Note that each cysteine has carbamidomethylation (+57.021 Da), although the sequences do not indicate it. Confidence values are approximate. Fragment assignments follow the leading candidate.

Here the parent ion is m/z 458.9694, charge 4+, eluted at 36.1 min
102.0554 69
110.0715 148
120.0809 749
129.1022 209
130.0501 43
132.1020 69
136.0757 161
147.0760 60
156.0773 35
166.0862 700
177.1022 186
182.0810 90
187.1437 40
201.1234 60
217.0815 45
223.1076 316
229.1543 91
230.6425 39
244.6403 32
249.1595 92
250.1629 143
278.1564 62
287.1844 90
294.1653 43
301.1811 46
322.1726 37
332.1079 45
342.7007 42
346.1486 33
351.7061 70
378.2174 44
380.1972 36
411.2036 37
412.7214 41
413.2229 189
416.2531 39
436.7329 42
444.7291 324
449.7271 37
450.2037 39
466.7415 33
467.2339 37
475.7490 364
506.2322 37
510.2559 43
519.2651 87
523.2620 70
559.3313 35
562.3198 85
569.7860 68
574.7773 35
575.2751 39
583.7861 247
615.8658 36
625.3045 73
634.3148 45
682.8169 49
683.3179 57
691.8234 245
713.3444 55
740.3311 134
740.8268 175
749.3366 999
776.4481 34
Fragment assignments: {"166.0862": "y1", "223.1076": "y2", "475.7490": "b8(2+)", "519.2651": "b9(2+)", "583.7861": "b10(2+)", "634.3148": "b11(2+)", "691.8234": "b12(2+)", "749.3366": "b13(2+)", "466.7415": "b8-H2O(2+)", "467.2339": "b8-NH3(2+)", "510.2559": "b9-H2O(2+)", "574.7773": "b10-H2O(2+)", "575.2751": "b10-NH3(2+)", "625.3045": "b11-H2O(2+)", "682.8169": "b12-H2O(2+)", "740.3311": "b13-H2O(2+)", "740.8268": "b13-NH3(2+)", "217.0815": "internal SE", "332.1079": "internal DSE", "102.0554": "imm(E)", "110.0715": "imm(H)", "120.0809": "imm(F)", "683.3179": "b12-H2O(2+) 13C"}
Assignment: QARRVHSDSETDDIGF - 99%
Explained intensity: 61%; Bonds covered: 8 of 15; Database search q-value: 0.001; Protein: Disks large homolog 4 (DLG4, P78352); Protein positions: 472-487; Taxon: Homo sapiens; Order taken from the database: Q1-D8

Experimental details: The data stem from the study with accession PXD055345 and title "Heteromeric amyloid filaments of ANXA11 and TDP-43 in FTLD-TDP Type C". The sample derives from Homo sapiens. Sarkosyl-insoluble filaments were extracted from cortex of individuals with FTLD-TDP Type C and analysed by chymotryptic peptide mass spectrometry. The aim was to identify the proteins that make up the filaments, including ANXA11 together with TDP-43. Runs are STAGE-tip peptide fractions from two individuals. Proteins were subjected to digestion with chymotrypsin. Fragmentation was carried out by HCD, with Q Exactive Plus as the instrument.